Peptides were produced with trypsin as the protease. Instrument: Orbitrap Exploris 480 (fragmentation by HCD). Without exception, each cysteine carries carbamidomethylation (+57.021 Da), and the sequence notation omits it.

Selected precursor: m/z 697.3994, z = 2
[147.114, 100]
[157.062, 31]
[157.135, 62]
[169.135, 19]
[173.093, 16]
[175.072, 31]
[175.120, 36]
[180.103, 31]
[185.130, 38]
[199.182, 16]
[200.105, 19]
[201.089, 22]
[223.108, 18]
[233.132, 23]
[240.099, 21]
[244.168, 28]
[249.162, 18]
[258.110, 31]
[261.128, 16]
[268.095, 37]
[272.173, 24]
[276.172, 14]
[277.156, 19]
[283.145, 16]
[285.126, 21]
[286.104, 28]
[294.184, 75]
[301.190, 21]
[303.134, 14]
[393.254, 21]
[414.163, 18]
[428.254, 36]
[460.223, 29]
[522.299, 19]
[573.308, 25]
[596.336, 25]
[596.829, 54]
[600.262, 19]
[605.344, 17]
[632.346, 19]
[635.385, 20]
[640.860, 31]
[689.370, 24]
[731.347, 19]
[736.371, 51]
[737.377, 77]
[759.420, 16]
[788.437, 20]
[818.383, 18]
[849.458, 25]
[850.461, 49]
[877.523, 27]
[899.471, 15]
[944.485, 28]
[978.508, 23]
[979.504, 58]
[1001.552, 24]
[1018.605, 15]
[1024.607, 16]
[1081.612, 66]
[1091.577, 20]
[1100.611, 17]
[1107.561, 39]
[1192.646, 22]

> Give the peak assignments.
147.114  y1 +K
294.184  y2 +F
393.254  y3 +V
522.299  y4 +E
635.385  y5 +L
877.523  y7 +NK
1024.607  y8 +F
1081.612  y9 +G
605.344  y10^2+ +Q
640.860  y11^2+ +A
185.130  b2 +LA
759.420  b7
1001.552  b9 +LE
1100.611  b10 +V
276.172  y2-H2O
277.156  y2-NH3
1192.646  y10-NH3
596.336  y10-H2O^2+
596.829  y10-NH3^2+
632.346  y11-NH3^2+
157.135  a2

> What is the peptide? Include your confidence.
LAQGFNKLEVFK
Match confidence: confident

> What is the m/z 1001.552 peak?
m/z 1001.552 corresponds to b9, i.e. the first 9 residues (LAQGFNKLE), charge 1+.

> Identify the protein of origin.
E1 ubiquitin-activating enzyme (A0A8R2AJ07), residues 903 to 914.

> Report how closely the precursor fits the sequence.
By calculation the m/z is 697.3955, which means an error of +5.5 ppm.

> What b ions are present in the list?
b2, b7, b9 and b10.